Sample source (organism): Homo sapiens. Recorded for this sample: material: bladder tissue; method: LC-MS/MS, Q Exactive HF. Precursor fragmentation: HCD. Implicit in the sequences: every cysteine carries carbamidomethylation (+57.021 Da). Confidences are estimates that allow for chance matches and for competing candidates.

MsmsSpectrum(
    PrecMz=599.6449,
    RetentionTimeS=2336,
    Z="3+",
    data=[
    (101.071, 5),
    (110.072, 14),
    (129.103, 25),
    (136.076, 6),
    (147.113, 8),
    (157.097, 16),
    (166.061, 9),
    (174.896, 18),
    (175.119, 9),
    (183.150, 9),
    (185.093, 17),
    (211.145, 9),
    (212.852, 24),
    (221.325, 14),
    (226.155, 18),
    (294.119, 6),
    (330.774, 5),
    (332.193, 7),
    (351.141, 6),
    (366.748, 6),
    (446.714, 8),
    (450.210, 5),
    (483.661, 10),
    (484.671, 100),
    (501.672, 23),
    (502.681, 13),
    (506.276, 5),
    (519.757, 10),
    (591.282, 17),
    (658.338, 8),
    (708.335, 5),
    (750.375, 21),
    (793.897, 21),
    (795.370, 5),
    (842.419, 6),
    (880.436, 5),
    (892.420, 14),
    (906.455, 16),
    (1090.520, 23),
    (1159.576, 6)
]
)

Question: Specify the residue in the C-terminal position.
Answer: R (arginine).

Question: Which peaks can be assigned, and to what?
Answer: 175.119 (y1+) | 183.150 (a2+) | 211.145 (b2+) | 446.714 (y8++) | 506.276 (y4+) | 658.338 (y12++) | 708.335 (y6+) | 750.375 (y14++) | 793.897 (y15++) | 795.370 (y7+) | 842.419 (y16++) | 892.420 (y8+) | 1090.520 (y10+)

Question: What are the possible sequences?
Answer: LPSPSPKPTPSSDMTVR
Match confidence: 99%
Other possibilities: none close

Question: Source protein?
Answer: Arf-GAP with SH3 domain, ANK repeat and PH domain-containing protein 1 (ASAP1, Q9ULH1), residues 523 to 539.

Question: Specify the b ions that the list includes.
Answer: b2.

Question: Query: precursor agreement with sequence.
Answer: That is an error of -0.5 ppm, since the calculated m/z is 599.6452.

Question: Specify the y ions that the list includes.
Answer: y1, y4, y6, y7, y8, y10, y12, y14, y15 and y16.